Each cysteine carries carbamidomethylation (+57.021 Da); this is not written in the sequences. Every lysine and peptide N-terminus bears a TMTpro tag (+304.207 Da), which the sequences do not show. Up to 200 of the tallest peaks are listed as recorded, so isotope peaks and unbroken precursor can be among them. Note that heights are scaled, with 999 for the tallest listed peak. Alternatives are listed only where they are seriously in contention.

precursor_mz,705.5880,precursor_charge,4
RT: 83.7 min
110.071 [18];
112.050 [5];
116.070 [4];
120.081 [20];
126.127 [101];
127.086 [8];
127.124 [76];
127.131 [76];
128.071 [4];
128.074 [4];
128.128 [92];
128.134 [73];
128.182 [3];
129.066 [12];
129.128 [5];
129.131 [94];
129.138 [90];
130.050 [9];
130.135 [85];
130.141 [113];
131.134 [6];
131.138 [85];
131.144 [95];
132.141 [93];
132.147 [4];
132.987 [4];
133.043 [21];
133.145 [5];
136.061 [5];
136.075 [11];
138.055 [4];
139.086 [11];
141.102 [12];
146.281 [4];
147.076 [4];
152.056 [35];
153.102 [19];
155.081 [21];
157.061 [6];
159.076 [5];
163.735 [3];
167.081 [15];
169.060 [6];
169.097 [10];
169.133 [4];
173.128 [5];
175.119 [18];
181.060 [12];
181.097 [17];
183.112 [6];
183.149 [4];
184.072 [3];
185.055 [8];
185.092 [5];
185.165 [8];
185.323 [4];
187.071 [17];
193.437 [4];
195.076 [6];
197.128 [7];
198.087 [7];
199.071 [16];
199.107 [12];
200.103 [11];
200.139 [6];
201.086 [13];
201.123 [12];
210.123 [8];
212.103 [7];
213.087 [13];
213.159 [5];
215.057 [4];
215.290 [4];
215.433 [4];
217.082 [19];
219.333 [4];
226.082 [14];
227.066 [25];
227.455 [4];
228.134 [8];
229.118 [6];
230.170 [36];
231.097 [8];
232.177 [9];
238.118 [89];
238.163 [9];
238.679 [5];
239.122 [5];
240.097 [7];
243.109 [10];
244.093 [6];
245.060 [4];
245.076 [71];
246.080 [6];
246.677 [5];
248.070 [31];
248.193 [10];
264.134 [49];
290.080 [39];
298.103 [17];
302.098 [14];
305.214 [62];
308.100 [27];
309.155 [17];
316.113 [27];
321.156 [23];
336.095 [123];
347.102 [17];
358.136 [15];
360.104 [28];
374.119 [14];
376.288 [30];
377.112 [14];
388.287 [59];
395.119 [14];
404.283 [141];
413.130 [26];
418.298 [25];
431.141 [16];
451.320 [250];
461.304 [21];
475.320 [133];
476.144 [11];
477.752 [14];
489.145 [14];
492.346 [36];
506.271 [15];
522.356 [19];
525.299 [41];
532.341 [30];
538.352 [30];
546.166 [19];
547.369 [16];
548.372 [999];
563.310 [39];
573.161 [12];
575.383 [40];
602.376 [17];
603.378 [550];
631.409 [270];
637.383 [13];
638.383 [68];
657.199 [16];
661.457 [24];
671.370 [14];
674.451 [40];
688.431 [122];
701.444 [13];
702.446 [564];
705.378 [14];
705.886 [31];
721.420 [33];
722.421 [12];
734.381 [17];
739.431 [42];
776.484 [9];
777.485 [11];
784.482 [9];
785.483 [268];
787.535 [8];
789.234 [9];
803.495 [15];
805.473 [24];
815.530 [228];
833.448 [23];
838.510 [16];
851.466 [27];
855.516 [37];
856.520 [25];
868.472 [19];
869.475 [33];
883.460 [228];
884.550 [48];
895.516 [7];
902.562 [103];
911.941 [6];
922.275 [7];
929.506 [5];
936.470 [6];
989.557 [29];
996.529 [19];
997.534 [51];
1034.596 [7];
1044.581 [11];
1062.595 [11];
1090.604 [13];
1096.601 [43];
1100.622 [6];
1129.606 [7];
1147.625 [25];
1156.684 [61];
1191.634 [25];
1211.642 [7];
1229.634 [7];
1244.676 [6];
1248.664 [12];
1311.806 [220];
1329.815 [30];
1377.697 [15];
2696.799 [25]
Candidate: VAQVLSCEGEDEDEAPGT[Phospho]PK
Match probability: 99%
Mods: phosphorylation on T18 | Theoretical neutral mass: 2818.3229 Da | Precursor mass error: -0.0 ppm | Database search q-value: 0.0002 | From protein: DNA ligase 1 (Lig1, P37913) | Residues: 60-79 | Organism: Mus musculus | Measured neutral mass: 2818.323 Da
Annotation:
* 548.372 = y2
* 702.446 = b4
* 603.378 = b3
* 631.409 = y3-H3PO4
* 785.483 = y5-H3PO4
* 451.320 = y1
* 815.530 = b5
* 883.460 = y5
* 404.283 = b1
* 475.320 = b2
* 336.095 = internal PGT[Phospho]
* 688.431 = y4-H3PO4
* 130.141 = tag reporter
* 902.562 = b6
* 126.127 = tag reporter
* 131.144 = tag reporter
* 129.131 = tag reporter
* 132.141 = tag reporter
* 128.128 = tag reporter
* 129.138 = tag reporter
* 131.138 = tag reporter
* 130.135 = tag reporter
* 127.124 = tag reporter
* 127.131 = tag reporter
* 128.134 = tag reporter
* 245.076 = internal ED
* 305.214 = intact tag
* 884.550 = b6-H2O
* 575.383 = a3
* 674.451 = a4
* 290.080 = internal CE
* 248.070 = internal SC
* 376.288 = a1
* 360.104 = internal DED
* 316.113 = internal EGE
* 1191.634 = b8
* 227.066 = internal ED-H2O
* 133.043 = immonium C(cam)
* 155.081 = internal PG
* 217.082 = internal ED-CO
* 187.071 = internal EG
* 347.102 = internal CEG
* 298.103 = internal EGE-H2O
* 431.141 = internal EGED
* 1377.697 = b10
* 477.752 = y6 2+
* 489.145 = internal EDED
* 377.112 = internal SCE
* 374.119 = internal EDE
* 302.098 = internal GED
* 201.086 = internal EA
* 1248.664 = b9
* 201.123 = internal LS
* 141.102 = internal AP-CO
* 1044.581 = b7-H2O
* 476.144 = internal CEGE
* 1062.595 = b7
* 200.103 = internal AQ
* 169.097 = internal AP
* 787.535 = a5
* 127.086 = internal PG-CO
* 185.165 = internal VL-CO
* 228.134 = internal QV
* 1034.596 = a7
* 1229.634 = y9-H3PO4
* 246.080 = internal ED iso1
* 183.112 = internal LS-H2O
* 200.139 = internal QV-CO
* 131.134 = tag reporter
* 169.060 = internal EG-H2O
* 129.128 = tag reporter
* 133.145 = tag reporter
* 159.076 = internal EG-CO
* 173.128 = internal LS-CO
* 213.159 = internal VL
* 132.147 = tag reporter
Apparently also in the isolation window: GYLTEQVNQDLPK (3+, m/z 705.06): b2 525.299, b3 638.383, y3 661.457, b4 739.431, y4 776.484, b5 868.472, b6 996.529

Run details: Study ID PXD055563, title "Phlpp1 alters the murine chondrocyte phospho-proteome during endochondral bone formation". The sample derives from Mus musculus. Sample conditions: material: chondrocytes; extract: phosphopeptide enriched (Fe-NTA); fraction: 03. Proteolytic enzyme: trypsin. The measurements were made on Orbitrap Fusion Lumos.